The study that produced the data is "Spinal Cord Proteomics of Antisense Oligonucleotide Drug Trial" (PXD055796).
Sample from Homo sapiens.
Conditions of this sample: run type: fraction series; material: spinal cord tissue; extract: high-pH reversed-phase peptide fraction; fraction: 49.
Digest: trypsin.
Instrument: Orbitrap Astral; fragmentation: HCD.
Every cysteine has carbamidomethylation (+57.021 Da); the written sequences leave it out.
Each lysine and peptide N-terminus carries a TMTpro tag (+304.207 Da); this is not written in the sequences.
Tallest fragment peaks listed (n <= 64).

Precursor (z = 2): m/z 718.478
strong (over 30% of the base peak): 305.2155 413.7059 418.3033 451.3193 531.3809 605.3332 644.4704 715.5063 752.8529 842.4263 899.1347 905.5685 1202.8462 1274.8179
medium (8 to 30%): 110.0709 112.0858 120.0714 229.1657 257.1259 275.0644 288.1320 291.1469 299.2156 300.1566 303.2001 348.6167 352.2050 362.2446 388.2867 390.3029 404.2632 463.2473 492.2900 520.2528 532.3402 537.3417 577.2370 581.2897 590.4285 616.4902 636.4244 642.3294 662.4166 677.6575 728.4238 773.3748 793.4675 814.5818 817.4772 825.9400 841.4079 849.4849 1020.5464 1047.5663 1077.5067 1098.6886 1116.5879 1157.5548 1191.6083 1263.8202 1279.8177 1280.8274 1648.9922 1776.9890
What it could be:
1) ILLAVNGK (98%)
Modifications: only the fixed ones | Theoretical neutral mass: 1434.9419 Da | Share of listed intensity explained: 29% | Backbone bonds with an ion: 6 of 7 | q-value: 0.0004 | Organism: Homo sapiens | Stretches of unproven order: N6-G7
Peak labels:
ion	m/z
y1	451.3193
y6	905.5685
b1	418.3033
b2	531.3809
b3	644.4704
b4	715.5063
b5	814.5818
a1	390.3029
cleaved tag	305.2155